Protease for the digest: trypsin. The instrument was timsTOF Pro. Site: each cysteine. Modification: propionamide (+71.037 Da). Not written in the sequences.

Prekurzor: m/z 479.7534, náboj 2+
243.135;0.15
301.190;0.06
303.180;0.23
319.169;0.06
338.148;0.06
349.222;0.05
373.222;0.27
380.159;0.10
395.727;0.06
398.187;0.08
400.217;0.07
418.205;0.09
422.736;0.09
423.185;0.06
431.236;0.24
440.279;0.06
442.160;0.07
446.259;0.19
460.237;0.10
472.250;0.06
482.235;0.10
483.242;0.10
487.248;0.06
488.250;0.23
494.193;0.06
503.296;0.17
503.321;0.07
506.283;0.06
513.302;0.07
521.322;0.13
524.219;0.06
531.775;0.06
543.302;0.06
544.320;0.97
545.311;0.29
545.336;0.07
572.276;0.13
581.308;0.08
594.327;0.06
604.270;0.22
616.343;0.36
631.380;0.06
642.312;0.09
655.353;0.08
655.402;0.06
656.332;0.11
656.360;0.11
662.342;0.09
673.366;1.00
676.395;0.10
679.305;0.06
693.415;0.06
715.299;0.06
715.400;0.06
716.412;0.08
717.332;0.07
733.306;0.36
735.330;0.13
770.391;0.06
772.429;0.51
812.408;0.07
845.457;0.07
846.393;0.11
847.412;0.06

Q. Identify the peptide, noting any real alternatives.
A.
  ADVELQQR (almost certain)

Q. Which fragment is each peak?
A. 303.18 -> y2+; 431.24 -> y3+; 544.32 -> y4+; 673.37 -> y5+; 772.43 -> y6+; 656.33 -> b6+; 655.35 -> y5-H2O+